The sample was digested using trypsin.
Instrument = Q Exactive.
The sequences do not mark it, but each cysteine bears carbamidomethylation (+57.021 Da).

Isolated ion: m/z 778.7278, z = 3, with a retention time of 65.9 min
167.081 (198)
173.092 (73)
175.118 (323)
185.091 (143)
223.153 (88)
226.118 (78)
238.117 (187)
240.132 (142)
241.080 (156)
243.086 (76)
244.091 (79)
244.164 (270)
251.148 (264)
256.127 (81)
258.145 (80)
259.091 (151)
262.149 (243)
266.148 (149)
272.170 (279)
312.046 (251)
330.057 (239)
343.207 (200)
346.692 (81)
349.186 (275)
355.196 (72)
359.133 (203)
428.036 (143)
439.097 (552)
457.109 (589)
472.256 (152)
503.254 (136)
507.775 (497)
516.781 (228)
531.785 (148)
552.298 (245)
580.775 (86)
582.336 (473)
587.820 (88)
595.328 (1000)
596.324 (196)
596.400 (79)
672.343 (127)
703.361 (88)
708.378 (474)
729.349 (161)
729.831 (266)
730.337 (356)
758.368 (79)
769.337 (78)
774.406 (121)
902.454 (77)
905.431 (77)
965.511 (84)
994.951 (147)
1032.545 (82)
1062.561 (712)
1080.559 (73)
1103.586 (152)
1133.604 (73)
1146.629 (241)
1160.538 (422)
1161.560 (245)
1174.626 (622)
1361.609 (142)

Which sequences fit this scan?
RAPAAQPPATAAAPSAVGS(ph)PAAAPR [0.99]

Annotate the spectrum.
{"175.118": "y1", "272.170": "y2", "343.207": "y3", "582.336": "y6", "905.431": "y9", "1160.538": "y12", "580.775": "y12^2", "595.328": "b6", "346.692": "b7^2", "1032.545": "b11", "516.781": "b11^2", "1103.586": "b12", "552.298": "b12^2", "1174.626": "b13", "587.820": "b13^2", "708.378": "y8-98", "965.511": "y11-98", "1062.561": "y12-98", "531.785": "y12-98^2", "1133.604": "y13-98", "729.349": "y16-17^2", "472.256": "b10-18^2", "507.775": "b11-18^2", "1146.629": "a13", "167.081": "internal PS-18", "173.092": "internal AT", "185.091": "internal PS", "226.118": "internal QP", "238.117": "internal APS-18", "240.132": "internal APA", "256.127": "internal APS", "258.145": "internal SAV", "266.148": "internal PPA", "355.196": "internal PSAV"}